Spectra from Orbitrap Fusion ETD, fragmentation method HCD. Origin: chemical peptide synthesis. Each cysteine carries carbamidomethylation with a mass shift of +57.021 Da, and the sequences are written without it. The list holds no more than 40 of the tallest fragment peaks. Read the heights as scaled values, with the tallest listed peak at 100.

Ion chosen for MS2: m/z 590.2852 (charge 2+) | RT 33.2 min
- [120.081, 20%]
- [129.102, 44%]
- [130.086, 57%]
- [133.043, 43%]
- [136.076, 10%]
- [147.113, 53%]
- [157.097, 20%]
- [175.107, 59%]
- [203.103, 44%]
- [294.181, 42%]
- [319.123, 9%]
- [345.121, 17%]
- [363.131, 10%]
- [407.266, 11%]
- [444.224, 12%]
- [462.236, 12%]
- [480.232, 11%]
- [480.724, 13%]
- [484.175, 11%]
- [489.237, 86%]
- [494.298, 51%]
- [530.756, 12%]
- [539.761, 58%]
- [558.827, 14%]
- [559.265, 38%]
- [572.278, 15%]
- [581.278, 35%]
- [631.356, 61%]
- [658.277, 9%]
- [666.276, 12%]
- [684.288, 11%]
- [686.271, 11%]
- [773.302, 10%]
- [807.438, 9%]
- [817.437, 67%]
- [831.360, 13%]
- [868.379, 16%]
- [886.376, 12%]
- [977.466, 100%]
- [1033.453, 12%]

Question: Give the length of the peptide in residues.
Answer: Its length is 9 residues.

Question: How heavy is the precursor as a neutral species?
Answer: 1178.556 Da, i.e. (m/z − 1.00728) × 2.

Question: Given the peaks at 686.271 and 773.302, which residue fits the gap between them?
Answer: The match is serine (S): gap 87.031, residue mass 87.032.

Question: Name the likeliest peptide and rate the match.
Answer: {"TTCWHSLFK": "99%"}

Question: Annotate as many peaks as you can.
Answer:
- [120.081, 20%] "immonium F"
- [129.102, 44%] "y1-H2O"
- [130.086, 57%] "y1-NH3"
- [133.043, 43%] "immonium C(cam)"
- [136.076, 10%] "none"
- [147.113, 53%] "y1"
- [157.097, 20%] "none"
- [175.107, 59%] "a2"
- [203.103, 44%] "b2"
- [294.181, 42%] "y2"
- [319.123, 9%] "none"
- [345.121, 17%] "b3-H2O"
- [363.131, 10%] "b3"
- [407.266, 11%] "y3"
- [444.224, 12%] "none"
- [462.236, 12%] "none"
- [480.232, 11%] "y7-H2O++"
- [480.724, 13%] "y7-NH3++"
- [484.175, 11%] "int(CWH)"
- [489.237, 86%] "y7++"
- [494.298, 51%] "y4"
- [530.756, 12%] "y8-H2O++"
- [539.761, 58%] "y8++"
- [558.827, 14%] "none"
- [559.265, 38%] "none"
- [572.278, 15%] "none"
- [581.278, 35%] "p-H2O++"
- [631.356, 61%] "y5"
- [658.277, 9%] "a5"
- [666.276, 12%] "none"
- [684.288, 11%] "none"
- [686.271, 11%] "b5"
- [773.302, 10%] "b6"
- [807.438, 9%] "none"
- [817.437, 67%] "y6"
- [831.360, 13%] "none"
- [868.379, 16%] "b7-H2O"
- [886.376, 12%] "none"
- [977.466, 100%] "y7"
- [1033.453, 12%] "b8"